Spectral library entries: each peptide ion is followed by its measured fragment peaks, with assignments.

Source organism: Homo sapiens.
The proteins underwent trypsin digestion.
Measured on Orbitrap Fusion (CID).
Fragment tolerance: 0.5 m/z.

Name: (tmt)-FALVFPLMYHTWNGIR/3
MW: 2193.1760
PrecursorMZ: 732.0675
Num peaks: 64
376.2 13
404.5 14
433.4 25
442.5 30 y7++
452.9 40 b6++
459.3 11 y4+
509.5 21
515.2 18
523.8 11 y8++
561.3 15
575.6 9
580.5 12 y9-H2O++
589.5 16 y9++
607.4 11
645.4 35 y5+
646.5 13 y5+ M+1
656.4 9 b9++
660.4 72 b4+
661.6 17 b4+ M+1
685.5 32
686.6 9
690.5 11
694.6 64 y11++
697.0 14
700.6 12
705.3 16
707.1 12
711.2 54
714.4 30
715.4 12
716.3 15
717.5 18
718.5 13
719.5 15
720.7 38
723.6 13
726.1 18 precursor-H2O+++
746.4 58 y6+
747.5 20 y6+ M+1
766.4 10 b11-H2O++
768.1 22 y12++
775.4 17 b11++
776.2 12
804.3 11
807.4 100 b5+
808.5 35 b5+ M+1
852.5 10
859.7 9 b12-H2O++
865.4 21
868.5 10 b12++
883.5 56 y7+
884.6 18 y7+ M+1
910.4 10
926.3 10
1010.8 21 b15++
1017.6 34 b7+
1018.7 18 b7+ M+1
1046.5 31 y8+
1047.6 12 y8+ M+1
1148.7 20 b8+
1149.8 10 b8+ M+1
1177.7 14 y9+
1311.8 16 b9+
1312.7 16 b9+ M+1
ID confidence: 99%

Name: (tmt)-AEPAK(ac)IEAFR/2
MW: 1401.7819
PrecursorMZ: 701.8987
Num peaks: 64
230.3 23
273.2 8 a1+
274.2 12
301.3 21 b1+
329.2 12
376.3 9
380.0 11
393.2 18 y3+
402.3 19 a2+
430.3 49 b2+
433.4 23
442.3 10
489.4 9
499.2 9
570.5 10
598.5 11 b4+
612.4 10
615.3 12
635.0 27
637.7 14
652.6 13
663.0 11
668.6 11
670.1 20
675.2 13
676.4 47
677.3 8
680.5 43
682.8 8
684.1 32
685.1 9
685.8 9
686.4 10
687.6 33
690.0 16
691.0 8
692.1 9
693.0 40 precursor-H2O++
727.5 46
758.5 9
766.2 10
768.5 37 b5+
791.4 15
815.9 36
851.1 14
881.5 15 b6+
901.6 9
914.5 10
916.1 97
961.5 13
970.6 10
973.6 100 y8+
975.0 16
1010.6 26 b7+
1074.7 20
1081.8 14 b8+
1102.7 18 y9+
1173.8 16
1228.8 9 b9+
1244.8 16
1245.8 27
1246.7 18
1247.7 13
1248.8 22
ID confidence: 99%

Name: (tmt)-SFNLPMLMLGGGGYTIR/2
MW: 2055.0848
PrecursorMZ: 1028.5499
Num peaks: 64
578.3 48 b3+
663.4 18 a4+
691.3 41 b4+
780.4 18 y8+
788.6 7 b5+
876.0 7
893.7 15 y9+
909.6 8
919.5 14 b6+
923.2 11
924.9 15
927.5 6
933.2 7
935.6 20
940.9 19
941.6 11
942.7 6
946.6 9
953.5 8
958.3 34
962.7 6
963.5 11
966.4 6
970.2 6
972.2 16
974.6 6
976.0 47
977.2 11
978.3 9
978.9 6
981.5 15
982.3 7
984.6 11
986.0 11
986.6 28
990.5 19
992.6 12
993.4 21
995.5 11
996.3 12
997.9 16
998.9 28
1000.4 7
1002.2 19
1003.2 10
1004.7 21
1006.7 27
1007.4 14 y10-NH3+
1008.5 17
1010.2 18
1011.2 15
1012.7 9
1013.5 8
1014.5 9 b7-H2O+
1019.7 15 precursor-H2O++
1070.4 11
1137.5 6 y11+
1163.8 13 b8+
1276.8 11 b9+
1366.0 100 y13+
1479.0 12 y14+
1593.0 11 y15+
1740.0 6 y16+
1898.0 9
ID confidence: 99%

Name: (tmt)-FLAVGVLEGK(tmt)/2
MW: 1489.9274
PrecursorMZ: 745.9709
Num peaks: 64
376.2 25 y1+
420.5 13
433.2 16 y2+
479.2 11
490.2 15 b2+
515.1 9
539.9 9
541.7 14
561.1 10
562.2 16 y3+
577.3 20
589.1 17
618.9 11
621.1 17
622.0 14
631.2 9
647.2 11
660.2 15 b4+
664.8 9
675.4 15 y4+
690.1 41
691.9 17
692.7 16
699.3 12
700.3 12
701.2 9
702.2 10
704.4 27
710.2 19
711.4 15
713.4 18
714.5 32
716.2 18
717.4 46 b5+
719.4 14
720.5 10
725.1 42
726.3 18
728.4 100
729.5 27
730.5 33
731.7 14
732.3 11
734.3 37
735.2 17
737.4 41
761.1 14
816.5 19 b6+
824.7 13
825.5 17
830.4 14
831.4 16 y6+
832.4 17
840.4 11
850.8 12
874.2 12
896.2 22
922.3 9
923.3 11
930.5 12 y7+
931.6 24
957.4 36
1028.6 10
1040.2 13
ID confidence: 99%

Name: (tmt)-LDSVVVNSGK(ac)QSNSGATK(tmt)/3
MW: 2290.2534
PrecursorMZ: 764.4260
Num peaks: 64
376.4 29 y1+
449.2 8
450.3 10
476.3 7
477.4 39 y2+
548.4 7 y3+
605.3 41 y4+
620.5 29
630.2 13
635.8 18 b10++
639.2 7
644.2 17 b4+
659.2 13
668.3 16 y11++
674.4 8 y5-H2O+
679.9 15
688.2 7
691.0 12 b11-H2O++
692.5 24 y5+
699.8 12 b11++
702.1 7
706.5 7
707.3 7
710.3 8
714.6 8
719.2 7
720.3 8
724.3 7
725.8 25 y12++
728.5 9
731.2 7
732.5 37
734.5 14 b12-H2O++
736.4 18
738.0 12
740.7 10
741.7 7
743.4 93 b5+ or b12++
746.6 100
748.3 15
749.3 14
750.2 10
752.7 98
755.5 20
777.9 10
806.5 15 y6+
820.5 8
827.5 36
834.7 8
835.5 7
842.5 35 b6+
844.0 66 b14++
864.0 8
893.4 22 y7+
899.7 9
907.7 10
908.3 8 b16++ or y16-H2O++
949.3 7
956.3 15 b7+
958.6 17 b17++
1021.7 10 y8+
1043.6 8 b8+
1117.7 10
1270.9 8 b10+
ID confidence: 99%